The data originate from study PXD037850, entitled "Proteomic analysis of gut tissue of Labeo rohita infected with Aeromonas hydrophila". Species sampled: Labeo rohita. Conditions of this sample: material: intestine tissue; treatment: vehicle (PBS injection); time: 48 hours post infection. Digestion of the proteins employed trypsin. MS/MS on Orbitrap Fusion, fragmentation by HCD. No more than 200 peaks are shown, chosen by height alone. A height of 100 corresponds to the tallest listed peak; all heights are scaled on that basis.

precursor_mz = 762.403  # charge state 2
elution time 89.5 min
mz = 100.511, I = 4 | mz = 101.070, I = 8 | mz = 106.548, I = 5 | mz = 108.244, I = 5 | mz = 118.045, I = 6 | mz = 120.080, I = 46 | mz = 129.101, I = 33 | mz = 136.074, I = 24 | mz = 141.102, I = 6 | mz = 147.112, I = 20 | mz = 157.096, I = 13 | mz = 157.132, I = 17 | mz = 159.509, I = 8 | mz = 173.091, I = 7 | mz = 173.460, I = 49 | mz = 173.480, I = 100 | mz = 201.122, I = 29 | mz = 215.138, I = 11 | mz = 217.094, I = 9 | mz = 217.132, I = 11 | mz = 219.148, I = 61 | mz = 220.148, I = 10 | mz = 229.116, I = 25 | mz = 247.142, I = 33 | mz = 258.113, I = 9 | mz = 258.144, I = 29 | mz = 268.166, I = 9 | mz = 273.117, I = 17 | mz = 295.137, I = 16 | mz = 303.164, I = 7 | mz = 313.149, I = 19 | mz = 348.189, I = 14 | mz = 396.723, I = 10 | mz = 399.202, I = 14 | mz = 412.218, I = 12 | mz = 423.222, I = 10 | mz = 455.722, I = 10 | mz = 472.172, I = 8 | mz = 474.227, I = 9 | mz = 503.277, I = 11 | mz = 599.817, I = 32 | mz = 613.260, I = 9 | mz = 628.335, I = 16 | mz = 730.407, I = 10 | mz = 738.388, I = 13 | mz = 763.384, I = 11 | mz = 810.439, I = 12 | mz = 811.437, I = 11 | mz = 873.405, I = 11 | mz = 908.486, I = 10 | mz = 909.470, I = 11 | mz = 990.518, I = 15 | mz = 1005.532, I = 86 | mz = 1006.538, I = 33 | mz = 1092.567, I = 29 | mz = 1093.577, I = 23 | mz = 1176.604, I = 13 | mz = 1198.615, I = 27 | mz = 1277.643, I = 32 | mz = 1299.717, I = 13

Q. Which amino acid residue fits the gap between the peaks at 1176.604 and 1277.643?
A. The match is threonine (T): gap 101.039, residue mass 101.048.

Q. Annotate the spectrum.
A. 120.080 (immonium F) | 129.101 (y1-18) | 147.112 (y1) | 219.148 (a2) | 247.142 (b2) | 258.144 (y2-18) | 268.166 (int PGL) | 273.117 (int TGN) | 348.189 (b3) | 399.202 (int PGLM) | 423.222 (y3) | 503.277 (y9^2) | 738.388 (y6) | 908.486 (y8) | 1005.532 (y9) | 1006.538 (y9 13C) | 1176.604 (y11) | 1277.643 (y12)

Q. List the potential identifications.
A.
#1 FVTGNPGLMALFEK (0.99)